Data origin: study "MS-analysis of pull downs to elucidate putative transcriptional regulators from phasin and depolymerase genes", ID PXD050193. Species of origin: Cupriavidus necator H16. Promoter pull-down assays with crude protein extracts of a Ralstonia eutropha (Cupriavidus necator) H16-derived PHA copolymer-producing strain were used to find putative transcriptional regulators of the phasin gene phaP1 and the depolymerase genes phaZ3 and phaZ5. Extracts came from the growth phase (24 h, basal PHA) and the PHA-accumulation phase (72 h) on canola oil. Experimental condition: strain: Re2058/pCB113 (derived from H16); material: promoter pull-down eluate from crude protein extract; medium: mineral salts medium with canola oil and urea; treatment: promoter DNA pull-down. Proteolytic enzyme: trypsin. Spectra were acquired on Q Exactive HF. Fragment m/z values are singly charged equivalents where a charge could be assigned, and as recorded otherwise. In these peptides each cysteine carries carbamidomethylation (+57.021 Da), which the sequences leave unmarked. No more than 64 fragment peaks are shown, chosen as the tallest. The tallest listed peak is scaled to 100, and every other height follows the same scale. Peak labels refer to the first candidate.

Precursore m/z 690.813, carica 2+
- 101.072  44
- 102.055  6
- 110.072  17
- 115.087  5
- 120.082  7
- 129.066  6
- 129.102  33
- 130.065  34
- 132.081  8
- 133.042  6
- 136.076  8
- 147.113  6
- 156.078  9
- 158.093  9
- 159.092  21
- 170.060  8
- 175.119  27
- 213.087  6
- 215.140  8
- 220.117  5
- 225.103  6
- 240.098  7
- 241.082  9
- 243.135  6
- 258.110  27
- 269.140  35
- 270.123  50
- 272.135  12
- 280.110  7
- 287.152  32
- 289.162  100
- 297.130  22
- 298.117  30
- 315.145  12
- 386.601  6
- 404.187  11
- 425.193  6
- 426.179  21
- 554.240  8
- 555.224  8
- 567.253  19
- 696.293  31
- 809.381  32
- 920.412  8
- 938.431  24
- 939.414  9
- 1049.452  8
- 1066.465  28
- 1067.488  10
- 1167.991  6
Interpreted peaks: [(175.12, "y1"), (289.16, "y2"), (404.19, "y3"), (567.25, "y4"), (696.29, "y5"), (809.38, "y6"), (938.43, "y7"), (1066.47, "y8"), (315.15, "b2"), (158.09, "y1-NH3"), (272.14, "y2-NH3"), (920.41, "y7-H2O"), (1049.45, "y8-NH3"), (297.13, "b2-H2O"), (298.12, "b2-NH3"), (425.19, "b3-H2O"), (426.18, "b3-NH3"), (554.24, "b4-H2O"), (555.22, "b4-NH3"), (101.07, "a1"), (287.15, "a2"), (215.14, "internal EI-CO"), (240.10, "internal QE-H2O"), (243.14, "internal EI"), (258.11, "internal QE"), (102.06, "immonium E"), (136.08, "immonium Y"), (159.09, "immonium W")]
Shortlist:
#1 QWQEIEYDNR (very strong)
Mods: none
Monoisotopic mass: 1379.6106 Da
Intensity explained: 67%
Backbone bonds with an ion: 8 of 9
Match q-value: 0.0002
Neutral mass: 1379.611 Da
Stretches of unproven order: Q1-W2